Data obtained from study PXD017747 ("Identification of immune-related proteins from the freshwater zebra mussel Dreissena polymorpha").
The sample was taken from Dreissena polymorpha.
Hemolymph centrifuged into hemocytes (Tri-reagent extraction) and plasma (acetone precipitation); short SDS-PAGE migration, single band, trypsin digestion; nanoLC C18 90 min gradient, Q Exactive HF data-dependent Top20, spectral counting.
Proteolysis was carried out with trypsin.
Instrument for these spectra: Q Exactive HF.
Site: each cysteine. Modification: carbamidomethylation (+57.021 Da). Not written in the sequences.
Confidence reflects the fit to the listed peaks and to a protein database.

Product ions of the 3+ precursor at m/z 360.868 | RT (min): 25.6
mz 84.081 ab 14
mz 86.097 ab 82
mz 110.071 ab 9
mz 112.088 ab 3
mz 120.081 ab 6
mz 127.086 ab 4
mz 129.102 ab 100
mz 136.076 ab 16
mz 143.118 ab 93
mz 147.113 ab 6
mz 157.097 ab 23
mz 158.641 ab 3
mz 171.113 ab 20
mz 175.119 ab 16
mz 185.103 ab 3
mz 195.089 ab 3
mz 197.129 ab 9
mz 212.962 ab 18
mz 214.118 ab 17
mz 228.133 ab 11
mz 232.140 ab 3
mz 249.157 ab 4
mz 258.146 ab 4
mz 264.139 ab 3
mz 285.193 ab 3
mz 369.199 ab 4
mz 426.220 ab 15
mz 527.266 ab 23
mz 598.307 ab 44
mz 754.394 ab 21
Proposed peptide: GLGVGVATGHGR (confident)
Modifications: none | Molecular formula: C45H77N17O14 | Monoisotopic mass: 1079.5836 Da | Matched intensity: 85% | Bonds covered: 9 of 11 | Source protein: Uncharacterized protein (DPMN_149287, A0A9D4FBF2) | Measured neutral mass: 1079.582 Da
Peak identities: 86.097 (imm(L/I)), 110.071 (imm(H)), 112.088 (imm(R-NH3)), 129.102 (internal GV-CO), 143.118 (a2), 157.097 (internal GV), 171.113 (b2), 175.119 (y1), 185.103 (y3^2+), 195.089 (internal GH), 214.118 (internal GVG), 228.133 (b3), 232.140 (y2), 264.139 (y5^2+), 369.199 (y3), 426.220 (y4), 527.266 (y5), 598.307 (y6), 754.394 (y8)